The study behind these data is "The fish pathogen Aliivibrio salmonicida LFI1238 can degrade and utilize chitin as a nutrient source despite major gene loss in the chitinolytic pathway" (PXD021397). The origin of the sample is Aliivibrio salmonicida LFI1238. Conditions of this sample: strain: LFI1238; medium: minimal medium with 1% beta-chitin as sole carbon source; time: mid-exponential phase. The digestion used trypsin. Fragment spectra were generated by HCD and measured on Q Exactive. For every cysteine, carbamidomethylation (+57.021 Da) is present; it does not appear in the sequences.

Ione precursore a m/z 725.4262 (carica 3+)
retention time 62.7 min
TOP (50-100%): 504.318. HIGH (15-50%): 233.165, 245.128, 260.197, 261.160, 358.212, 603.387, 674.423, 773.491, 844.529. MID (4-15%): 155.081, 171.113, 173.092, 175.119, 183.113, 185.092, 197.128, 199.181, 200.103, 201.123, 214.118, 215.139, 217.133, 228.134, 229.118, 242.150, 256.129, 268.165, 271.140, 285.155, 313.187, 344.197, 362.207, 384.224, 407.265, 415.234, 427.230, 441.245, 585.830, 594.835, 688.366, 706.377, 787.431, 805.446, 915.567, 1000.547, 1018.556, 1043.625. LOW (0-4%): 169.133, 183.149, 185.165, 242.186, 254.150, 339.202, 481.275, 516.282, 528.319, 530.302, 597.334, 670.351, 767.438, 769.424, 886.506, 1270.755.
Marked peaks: [(260.197, "y2+"), (407.265, "y3+"), (504.318, "y4+"), (603.387, "y5+"), (674.423, "y6+"), (773.491, "y7+"), (844.529, "y8+"), (915.567, "y9+"), (1043.625, "y11+"), (1270.755, "y14+"), (261.160, "b2+"), (362.207, "b3+"), (706.377, "b7+"), (805.446, "b8+"), (1018.556, "b11+"), (242.186, "y2-H2O+"), (344.197, "b3-H2O+"), (415.234, "b4-H2O+"), (516.282, "b5-H2O+"), (688.366, "b7-H2O+"), (787.431, "b8-H2O+"), (886.506, "b9-H2O+"), (1000.547, "b11-H2O+"), (233.165, "a2+"), (155.081, "int TA-H2O"), (169.133, "int VP-CO"), (171.113, "int AV"), (173.092, "int TA"), (197.128, "int VP"), (200.103, "int GAA"), (214.118, "int VGG"), (215.139, "int LT"), (217.133, "int PF-CO"), (228.134, "int GGL"), (242.150, "int LGA"), (245.128, "int PF"), (268.165, "int AVP"), (271.140, "int GAAA"), (285.155, "int GGLG"), (313.187, "int VVGG"), (358.212, "int PFI")]
Candidates:
- FLTATTAVVGGLGAAAVAVPFIK (0.99)
Mods: none; Elemental formula: C103H168N24O27; Precursor mass error: +2.6 ppm; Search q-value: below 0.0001; From protein: Ubiquinol-cytochrome c reductase iron-sulfur subunit (VSAL_I2662, B6ELJ3); Position in protein: 18-40; Organism: Aliivibrio salmonicida